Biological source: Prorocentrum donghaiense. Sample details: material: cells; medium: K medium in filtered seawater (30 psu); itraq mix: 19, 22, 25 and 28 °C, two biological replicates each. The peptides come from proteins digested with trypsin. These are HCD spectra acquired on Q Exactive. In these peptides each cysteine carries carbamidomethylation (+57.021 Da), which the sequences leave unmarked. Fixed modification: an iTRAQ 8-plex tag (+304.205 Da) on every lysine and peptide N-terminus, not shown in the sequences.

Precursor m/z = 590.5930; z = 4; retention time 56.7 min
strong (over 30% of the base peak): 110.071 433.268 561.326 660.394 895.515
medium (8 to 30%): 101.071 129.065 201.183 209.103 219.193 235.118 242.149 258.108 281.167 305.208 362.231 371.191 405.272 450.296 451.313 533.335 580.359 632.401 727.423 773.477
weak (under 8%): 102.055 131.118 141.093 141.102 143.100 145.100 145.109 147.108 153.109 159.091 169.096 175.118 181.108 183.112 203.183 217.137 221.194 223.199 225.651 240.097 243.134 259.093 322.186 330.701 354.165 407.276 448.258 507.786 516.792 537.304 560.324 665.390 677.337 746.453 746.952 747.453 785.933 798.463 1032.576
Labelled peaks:
y1: 451.313
y2: 580.359
y3: 727.423
y4: 798.463
y5: 895.515
y5++: 448.258
y6: 1032.576
y6++: 516.792
y9++: 665.390
b1: 362.231
b2: 433.268
b3: 561.326
b4: 660.394
b5: 773.477
y6-H2O++: 507.786
a2: 405.272
a3: 533.335
a4: 632.401
int(PA-CO): 141.102
int(PA): 169.096
int(AH-CO): 181.108
int(AH): 209.103
int(HP): 235.118
int(QE-H2O): 240.097
int(LQ): 242.149
int(EL): 243.134
int(QE): 258.108
int(LAH): 322.186
int(LQE): 371.191
Imm-Q: 101.071
Imm-E: 102.055
Imm-H: 110.071
tag ion: 305.208
Peptide call: GAQVLQELLAHPAFEK (0.99)
Modifications: only the fixed ones; Monoisotopic mass: 2358.3521 Da; Bonds covered: 12 of 15; Measured neutral mass: 2358.343 Da; Stretches of unproven order: Q6-E7, L8-A10